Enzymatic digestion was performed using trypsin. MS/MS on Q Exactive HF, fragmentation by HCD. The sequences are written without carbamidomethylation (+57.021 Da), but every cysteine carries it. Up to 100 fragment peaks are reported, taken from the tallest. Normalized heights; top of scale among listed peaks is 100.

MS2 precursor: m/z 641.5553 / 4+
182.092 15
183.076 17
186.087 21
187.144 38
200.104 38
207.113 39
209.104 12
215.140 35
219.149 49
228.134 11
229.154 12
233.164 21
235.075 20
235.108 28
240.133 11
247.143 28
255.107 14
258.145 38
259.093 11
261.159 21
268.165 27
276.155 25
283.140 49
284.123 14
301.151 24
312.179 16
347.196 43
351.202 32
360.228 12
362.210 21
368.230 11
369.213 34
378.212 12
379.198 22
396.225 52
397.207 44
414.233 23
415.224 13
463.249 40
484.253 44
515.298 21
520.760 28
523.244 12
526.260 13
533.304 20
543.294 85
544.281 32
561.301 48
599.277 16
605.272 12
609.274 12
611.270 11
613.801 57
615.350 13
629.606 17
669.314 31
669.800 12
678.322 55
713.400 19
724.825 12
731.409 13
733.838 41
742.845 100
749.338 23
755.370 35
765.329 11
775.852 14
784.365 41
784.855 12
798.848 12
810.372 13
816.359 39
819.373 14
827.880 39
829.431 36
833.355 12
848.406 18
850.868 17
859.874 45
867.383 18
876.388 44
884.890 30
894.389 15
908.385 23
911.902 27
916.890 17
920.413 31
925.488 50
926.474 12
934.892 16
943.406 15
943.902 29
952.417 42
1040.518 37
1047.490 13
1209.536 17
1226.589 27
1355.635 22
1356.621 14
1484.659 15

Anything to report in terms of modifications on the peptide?
Yes. Reportable: oxidation on M10.

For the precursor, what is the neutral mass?
Neutral mass = 4 × (m/z − 1.00728) = 2562.192 Da.

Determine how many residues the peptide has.
Residues: 22.

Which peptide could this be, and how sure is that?
QATLFVANSM[Oxidation]EEWDAVRDHAEK
P(correct): 99%

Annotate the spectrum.
182.092: b2-18, 183.076: b2-17, 186.087: internal AN, 187.144: internal TL-28, 200.104: b2, 209.104: internal HA, 215.140: internal TL, 219.149: internal FV-28, 233.164: internal LF-28, 235.075: internal SM[Oxidation], 247.143: internal FV, 258.145: y2-18, 259.093: internal EE, 261.159: internal LF, 276.155: y2, 283.140: b3-18, 284.123: b3-17, 301.151: b3, 347.196: y3, 360.228: internal LFV, 362.210: internal TLF, 396.225: b4-18, 397.207: b4-17, 414.233: b4, 463.249: y8(2+), 484.253: y4, 520.760: y9(2+), 533.304: a5, 543.294: b5-18, 544.281: b5-17, 561.301: b5, 599.277: y5, 613.801: y10(2+), 669.314: y11-18(2+), 669.800: y11-17(2+), 678.322: y11(2+), 713.400: b7-18, 731.409: b7, 733.838: y12-18(2+), 742.845: y12(2+), 755.370: y6, 784.365: y13-64(2+), 816.359: y13(2+), 827.880: y14-64(2+), 850.868: y14-18(2+), 859.874: y14(2+), 908.385: y15-17(2+), 916.890: y15(2+), 920.413: y16-64(2+), 925.488: y8, 943.406: y16-18(2+), 943.902: y16-17(2+), 952.417: y16(2+), 1040.518: y9, 1209.536: y21-17(2+), 1226.589: y10, 1355.635: y11, 1484.659: y12

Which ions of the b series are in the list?
b2, b3, b4, b5 and b7.

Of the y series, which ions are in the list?
y2, y3, y4, y5, y6, y8, y9, y10, y11, y12, y13, y14, y15 and y16.